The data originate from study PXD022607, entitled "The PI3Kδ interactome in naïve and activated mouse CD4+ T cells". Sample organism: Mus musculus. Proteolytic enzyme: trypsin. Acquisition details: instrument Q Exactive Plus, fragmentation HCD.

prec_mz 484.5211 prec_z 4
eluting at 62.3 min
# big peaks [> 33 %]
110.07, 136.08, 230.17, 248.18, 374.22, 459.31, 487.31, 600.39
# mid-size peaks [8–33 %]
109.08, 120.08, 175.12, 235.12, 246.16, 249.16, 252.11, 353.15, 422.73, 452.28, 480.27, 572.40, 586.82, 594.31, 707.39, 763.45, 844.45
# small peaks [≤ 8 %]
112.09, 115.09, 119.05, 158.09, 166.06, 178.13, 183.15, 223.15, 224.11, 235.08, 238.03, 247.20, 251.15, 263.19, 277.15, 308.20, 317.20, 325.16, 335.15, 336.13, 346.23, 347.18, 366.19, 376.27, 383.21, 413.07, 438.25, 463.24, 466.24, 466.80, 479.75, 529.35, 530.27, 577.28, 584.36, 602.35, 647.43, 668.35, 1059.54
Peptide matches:
1) [TMT6plex]-SGLIYLTNHINPHAR (very high, 99%)
Modified residues: a TMT 6/10/11-plex tag on the N-terminus
Elemental formula: C84[13C]4H140N25[15N]O23
Theoretical neutral mass: 1934.0689 Da
Share of listed intensity explained: 81%
Cleavages seen: 14 of 14
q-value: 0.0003
Protein: DNA-binding protein Ikaros (Ikzf1, Q03267)
Residues: 404-418
Organism: Mus musculus
Residues whose order the peaks leave open: none
Interpreted peaks: [(110.07, "immonium H"), (112.09, "immonium R-NH3"), (136.08, "immonium Y"), (158.09, "y1-NH3"), (175.12, "y1"), (223.15, "internal HI-CO"), (224.11, "internal NH-CO"), (230.17, "whole tag"), (235.12, "internal PH"), (246.16, "y2"), (249.16, "internal IY-CO"), (251.15, "internal HI"), (252.11, "internal NH"), (277.15, "internal IY"), (317.20, "b1"), (335.15, "internal TNH-H2O"), (346.23, "a2"), (353.15, "internal TNH"), (366.19, "y3-NH3"), (374.22, "b2"), (383.21, "y3"), (422.73, "y7^2"), (459.31, "a3"), (463.24, "y4-NH3"), (466.24, "internal LTNH"), (479.75, "y8^2"), (480.27, "y4"), (487.31, "b3"), (530.27, "y9^2"), (572.40, "a4"), (577.28, "y5-NH3"), (586.82, "y10^2"), (594.31, "y5"), (600.39, "b4"), (668.35, "y11^2"), (707.39, "y6"), (763.45, "b5"), (844.45, "y7"), (1059.54, "y9")]